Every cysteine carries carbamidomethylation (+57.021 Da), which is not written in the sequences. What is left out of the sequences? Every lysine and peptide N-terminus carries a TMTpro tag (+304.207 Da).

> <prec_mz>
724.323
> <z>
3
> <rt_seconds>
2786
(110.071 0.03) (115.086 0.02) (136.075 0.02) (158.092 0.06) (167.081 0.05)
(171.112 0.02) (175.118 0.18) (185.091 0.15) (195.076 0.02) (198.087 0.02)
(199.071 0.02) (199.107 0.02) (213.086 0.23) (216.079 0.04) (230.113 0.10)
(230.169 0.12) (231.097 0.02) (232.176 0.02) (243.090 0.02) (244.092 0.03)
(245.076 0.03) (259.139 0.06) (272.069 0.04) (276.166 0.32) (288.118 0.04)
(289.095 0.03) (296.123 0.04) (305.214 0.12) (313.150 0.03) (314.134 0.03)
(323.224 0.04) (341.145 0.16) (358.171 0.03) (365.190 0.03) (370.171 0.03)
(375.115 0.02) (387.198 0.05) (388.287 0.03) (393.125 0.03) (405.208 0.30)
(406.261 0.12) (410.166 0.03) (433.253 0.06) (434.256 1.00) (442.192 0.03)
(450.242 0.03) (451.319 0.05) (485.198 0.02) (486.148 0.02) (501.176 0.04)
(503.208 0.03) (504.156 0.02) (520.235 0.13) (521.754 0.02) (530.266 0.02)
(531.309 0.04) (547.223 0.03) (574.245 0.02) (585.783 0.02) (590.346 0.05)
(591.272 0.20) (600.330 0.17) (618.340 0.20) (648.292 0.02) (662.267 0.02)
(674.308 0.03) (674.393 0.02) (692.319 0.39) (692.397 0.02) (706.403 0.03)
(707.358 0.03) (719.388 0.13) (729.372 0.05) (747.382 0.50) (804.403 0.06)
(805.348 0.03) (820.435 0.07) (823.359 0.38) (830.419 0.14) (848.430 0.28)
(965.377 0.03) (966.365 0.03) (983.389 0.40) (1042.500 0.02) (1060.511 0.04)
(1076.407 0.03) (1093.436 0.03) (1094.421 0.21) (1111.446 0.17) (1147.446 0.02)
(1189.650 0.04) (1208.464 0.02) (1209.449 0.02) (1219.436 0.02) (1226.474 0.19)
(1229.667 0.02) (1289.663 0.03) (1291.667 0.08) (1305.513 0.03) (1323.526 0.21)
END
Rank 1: EPSETPDQCMTADETR
Match probability: 99%
Modified residues: only the fixed ones | Chemical formula: C80[13C]7H140N22[15N]2O36S2 | Cleavages seen: 15 of 15 | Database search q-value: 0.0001 | From protein: CD44 antigen (Cd44, P15379) | Protein positions: 752-767 | Neutral mass: 2169.947 Da | Residues whose order the peaks leave open: none
Annotated peaks: 158.09 y1-NH3; 167.08 int PS-H2O; 171.11 int TP-CO; 175.12 y1; 185.09 int PS; 199.11 int TP; 213.09 int PD; 231.10 int ET; 244.09 int DQ; 245.08 int DE; 259.14 y2-NH3; 276.17 y2; 288.12 int TAD; 289.10 int QC; 296.12 int PSE-H2O; 305.21 cleaved tag; 314.13 int PSE; 341.15 int PDQ; 375.12 int CMT-H2O; 387.20 y3-H2O; 393.13 int CMT; 405.21 y3; 406.26 a1; 434.26 b1; 442.19 int TPDQ; 501.18 int PDQC; 503.21 y4-NH3; 520.24 y4; 531.31 b2; 547.22 y9-H2O++; 574.25 y5-NH3; 590.35 a3; 591.27 y5; 600.33 b3-H2O; 618.34 b3; 662.27 y11++; 674.31 y6-H2O; 692.32 y6; 719.39 a4; 729.37 b4-H2O; 747.38 b4; 805.35 y7-H2O; 820.44 a5; 823.36 y7; 830.42 b5-H2O; 848.43 b5; 965.38 y8-H2O; 966.37 y8-NH3; 983.39 y8; 1042.50 b7-H2O; 1060.51 b7; 1093.44 y9-H2O; 1094.42 y9-NH3; 1111.45 y9; 1208.46 y10-H2O; 1209.45 y10-NH3; 1226.47 y10; 1305.51 y11-H2O; 1323.53 y11

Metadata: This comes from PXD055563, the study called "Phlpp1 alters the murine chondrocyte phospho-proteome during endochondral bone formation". Taxonomy: Mus musculus. The sample: material: chondrocytes; extract: total protein (unenriched); fraction: 12. Cleavage enzyme: trypsin. MS used: Orbitrap Fusion Lumos.